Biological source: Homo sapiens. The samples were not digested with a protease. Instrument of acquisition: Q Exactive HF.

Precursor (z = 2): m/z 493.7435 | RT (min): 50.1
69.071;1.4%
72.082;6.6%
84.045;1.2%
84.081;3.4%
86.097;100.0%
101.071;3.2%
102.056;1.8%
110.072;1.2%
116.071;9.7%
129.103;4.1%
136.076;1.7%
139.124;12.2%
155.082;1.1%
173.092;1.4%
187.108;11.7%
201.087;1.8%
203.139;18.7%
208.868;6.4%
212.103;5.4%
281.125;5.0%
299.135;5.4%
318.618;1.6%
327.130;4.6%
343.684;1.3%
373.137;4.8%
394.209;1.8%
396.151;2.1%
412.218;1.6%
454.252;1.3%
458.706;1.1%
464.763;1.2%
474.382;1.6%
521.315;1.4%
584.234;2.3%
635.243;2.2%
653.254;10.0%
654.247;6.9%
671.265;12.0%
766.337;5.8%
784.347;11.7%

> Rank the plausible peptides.
QEDPNSIIA
Chance of being right: 0.95
Alternatives: none in contention

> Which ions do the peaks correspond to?
84.045 -> imm(E-H2O), 86.097 -> imm(L/I), 101.071 -> a1+, 102.056 -> imm(E), 203.139 -> y2+, 212.103 -> internal PN, 281.125 -> internal PNS-H2O, 299.135 -> internal PNS, 327.130 -> internal DPN, 373.137 -> b3+, 412.218 -> internal PNSI, 584.234 -> b5+, 653.254 -> b6-H2O+, 671.265 -> b6+, 766.337 -> b7-H2O+, 784.347 -> b7+

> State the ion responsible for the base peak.
m/z 86.097 is identified as imm(L/I), representing the immonium ion of leucine or isoleucine.

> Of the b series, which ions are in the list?
b3, b5, b6 and b7.

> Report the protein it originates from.
NAD(P) transhydrogenase, mitochondrial (NNT, Q13423), residues 1017 to 1025.